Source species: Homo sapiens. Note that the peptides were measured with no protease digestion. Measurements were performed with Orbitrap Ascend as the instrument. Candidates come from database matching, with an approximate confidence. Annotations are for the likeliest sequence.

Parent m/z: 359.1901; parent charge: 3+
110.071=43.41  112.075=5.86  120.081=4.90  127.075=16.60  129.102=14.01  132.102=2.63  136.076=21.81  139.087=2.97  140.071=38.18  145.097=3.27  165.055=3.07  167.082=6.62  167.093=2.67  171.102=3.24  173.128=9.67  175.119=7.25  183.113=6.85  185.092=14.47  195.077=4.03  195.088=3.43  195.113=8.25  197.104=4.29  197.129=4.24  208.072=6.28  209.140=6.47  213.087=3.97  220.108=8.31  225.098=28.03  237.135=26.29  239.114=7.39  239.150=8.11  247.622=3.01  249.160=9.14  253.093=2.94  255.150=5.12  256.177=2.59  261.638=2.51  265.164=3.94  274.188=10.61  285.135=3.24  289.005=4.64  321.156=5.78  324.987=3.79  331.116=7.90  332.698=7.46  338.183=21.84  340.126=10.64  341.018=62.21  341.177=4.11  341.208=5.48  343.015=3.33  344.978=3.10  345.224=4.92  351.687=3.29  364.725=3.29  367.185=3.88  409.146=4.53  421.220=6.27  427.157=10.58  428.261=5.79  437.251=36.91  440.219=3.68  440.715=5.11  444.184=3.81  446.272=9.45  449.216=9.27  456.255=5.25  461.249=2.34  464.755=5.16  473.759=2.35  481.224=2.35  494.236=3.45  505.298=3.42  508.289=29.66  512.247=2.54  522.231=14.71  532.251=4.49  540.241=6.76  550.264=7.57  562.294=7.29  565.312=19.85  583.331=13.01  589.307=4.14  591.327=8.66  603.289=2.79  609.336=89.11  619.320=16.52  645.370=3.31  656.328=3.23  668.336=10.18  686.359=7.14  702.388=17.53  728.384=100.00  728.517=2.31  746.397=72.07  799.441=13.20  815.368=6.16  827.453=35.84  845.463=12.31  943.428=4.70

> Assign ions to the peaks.
338.183	y2
437.251	y3
508.289	y4
609.336	y5
746.397	y6
845.463	y7
473.759	y8^2
321.156	y2-17
591.327	y5-18
728.384	y6-18
827.453	y7-18
464.755	y8-18^2
213.087	b2-18
449.216	b4-18
550.264	b5-18
209.140	internal-VH-28
237.135	internal-VH
239.114	internal-HT
256.177	internal-VR
428.261	internal-TAVR
110.071	immonium H
136.076	immonium Y

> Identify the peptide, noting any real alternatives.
{"ETVHTAVRY": 0.99}

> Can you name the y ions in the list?
y2, y3, y4, y5, y6, y7 and y8.